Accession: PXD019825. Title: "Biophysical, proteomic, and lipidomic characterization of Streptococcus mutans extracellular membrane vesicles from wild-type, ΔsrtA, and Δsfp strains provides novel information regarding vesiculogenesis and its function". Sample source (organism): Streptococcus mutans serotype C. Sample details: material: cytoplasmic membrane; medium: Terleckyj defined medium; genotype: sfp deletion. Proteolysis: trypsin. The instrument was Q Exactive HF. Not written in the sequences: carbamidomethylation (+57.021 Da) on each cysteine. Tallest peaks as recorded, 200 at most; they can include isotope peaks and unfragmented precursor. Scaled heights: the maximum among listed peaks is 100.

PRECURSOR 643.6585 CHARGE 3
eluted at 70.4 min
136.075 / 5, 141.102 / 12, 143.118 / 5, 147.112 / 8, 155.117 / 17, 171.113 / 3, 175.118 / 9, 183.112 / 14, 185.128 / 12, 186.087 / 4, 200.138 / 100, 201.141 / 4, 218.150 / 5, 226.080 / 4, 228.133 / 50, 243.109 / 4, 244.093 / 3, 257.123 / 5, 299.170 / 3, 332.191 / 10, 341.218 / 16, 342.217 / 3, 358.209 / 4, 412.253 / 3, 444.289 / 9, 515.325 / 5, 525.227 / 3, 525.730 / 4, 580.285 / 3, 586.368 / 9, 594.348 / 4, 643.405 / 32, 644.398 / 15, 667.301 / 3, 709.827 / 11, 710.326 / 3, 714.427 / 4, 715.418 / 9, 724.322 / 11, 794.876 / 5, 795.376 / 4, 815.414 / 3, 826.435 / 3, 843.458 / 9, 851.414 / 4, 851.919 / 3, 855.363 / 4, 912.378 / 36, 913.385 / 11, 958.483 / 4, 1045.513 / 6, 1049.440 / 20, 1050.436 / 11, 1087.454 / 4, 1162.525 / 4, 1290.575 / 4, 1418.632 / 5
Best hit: NIIAVGAGALHGMGYGDNAK (confidence 99%)
Modifications: none; Calculated mass: 1927.9574 Da; Precursor error: -1.9 ppm; Backbone bonds with an ion: 14 of 19; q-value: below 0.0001; Source protein: Glycerol-3-phosphate dehydrogenase [NAD(P)+] (gpsA, Q93D83); Neutral mass: 1927.954 Da
Marked peaks: 136.075: imm. Y, 143.118: int. AV-CO, 147.112: y1+, 171.113: int. AV, 185.128: int. IA, 186.087: int. NA, 200.138: a2+, 201.141: a2+ 13C, 218.150: y2+, 228.133: b2+, 257.123: int. GAGA, 299.170: int. AVGA, 332.191: y3+, 341.218: b3+, 412.253: b4+, 525.227: y10++, 525.730: y10++ 13C, 667.301: y6+, 709.827: y15++, 710.326: y15++ 13C, 724.322: y7+, 794.876: y17++, 795.376: y17++ 13C, 851.414: y18++, 851.919: y18++ 13C, 855.363: y8+, 912.378: y9+, 913.385: y9+ 13C, 1049.440: y10+, 1050.436: y10+ 13C, 1162.525: y11+, 1290.575: y13+, 1418.632: y15+